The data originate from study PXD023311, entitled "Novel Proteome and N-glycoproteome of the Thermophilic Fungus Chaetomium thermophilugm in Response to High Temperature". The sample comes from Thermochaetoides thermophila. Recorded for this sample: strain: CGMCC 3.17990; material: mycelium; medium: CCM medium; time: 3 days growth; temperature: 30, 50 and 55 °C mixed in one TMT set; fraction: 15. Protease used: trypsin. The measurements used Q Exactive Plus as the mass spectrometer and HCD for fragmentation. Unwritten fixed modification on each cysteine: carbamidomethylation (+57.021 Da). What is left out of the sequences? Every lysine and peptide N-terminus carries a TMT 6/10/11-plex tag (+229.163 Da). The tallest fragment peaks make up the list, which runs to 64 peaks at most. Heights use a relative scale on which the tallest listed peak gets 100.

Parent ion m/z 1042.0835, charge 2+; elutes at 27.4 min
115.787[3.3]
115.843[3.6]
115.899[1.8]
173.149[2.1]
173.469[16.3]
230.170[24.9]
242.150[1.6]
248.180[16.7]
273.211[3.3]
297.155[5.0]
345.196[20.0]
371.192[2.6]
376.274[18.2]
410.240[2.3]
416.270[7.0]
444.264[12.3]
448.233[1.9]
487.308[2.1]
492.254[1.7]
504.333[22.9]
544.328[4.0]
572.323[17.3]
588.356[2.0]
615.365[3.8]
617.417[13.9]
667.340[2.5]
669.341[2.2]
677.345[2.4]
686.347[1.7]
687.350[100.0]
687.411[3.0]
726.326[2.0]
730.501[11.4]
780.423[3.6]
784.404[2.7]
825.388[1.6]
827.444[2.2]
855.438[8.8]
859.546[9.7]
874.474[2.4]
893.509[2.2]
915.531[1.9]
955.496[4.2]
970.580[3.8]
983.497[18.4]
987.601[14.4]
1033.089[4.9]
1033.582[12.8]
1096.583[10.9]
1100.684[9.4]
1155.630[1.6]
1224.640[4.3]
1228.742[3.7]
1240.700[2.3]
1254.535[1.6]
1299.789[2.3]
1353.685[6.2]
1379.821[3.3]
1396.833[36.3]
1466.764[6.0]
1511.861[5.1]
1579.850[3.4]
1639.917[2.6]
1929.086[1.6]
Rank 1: DVQDPAQIQELIQK
Estimated confidence: fairly high
Competing matches: none found
Mods: only the fixed ones
Formula: C86[13C]8H157N21[15N]2O29
Calculated mass: 2082.1727 Da
Share of listed intensity explained: 83%
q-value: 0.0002
Protein match: Complex 1 LYR protein domain-containing protein (CTHT_0012290, G0S144)
Residues: 590-603
Ions assigned:
  376.274 y1 +K
  504.333 y2 +Q
  617.417 y3 +I
  730.501 y4 +L
  859.546 y5 +E
  987.601 y6 +Q
  1100.684 y7 +I
  1228.742 y8 +Q
  1299.789 y9 +A
  1396.833 y10 +P
  1511.861 y11 +D
  1639.917 y12 +Q
  345.196 b1 +D
  444.264 b2 +V
  572.323 b3 +Q
  687.350 b4 +D
  784.404 b5 +P
  855.438 b6 +A
  983.497 b7 +Q
  1096.583 b8 +I
  1224.640 b9 +Q
  1353.685 b10 +E
  1466.764 b11 +L
  1579.850 b12 +I
  487.308 y2-NH3
  970.580 y6-NH3
  669.341 b4-H2O
  416.270 a2
  544.328 a3
  827.444 a6
  955.496 a7
  1033.089 p-H2O 2+
  1033.582 p-NH3 2+
  242.150 int QI
  297.155 int PAQ
  371.192 int IQE
  410.240 int PAQI
  667.340 int PAQIQE
  230.170 cleaved tag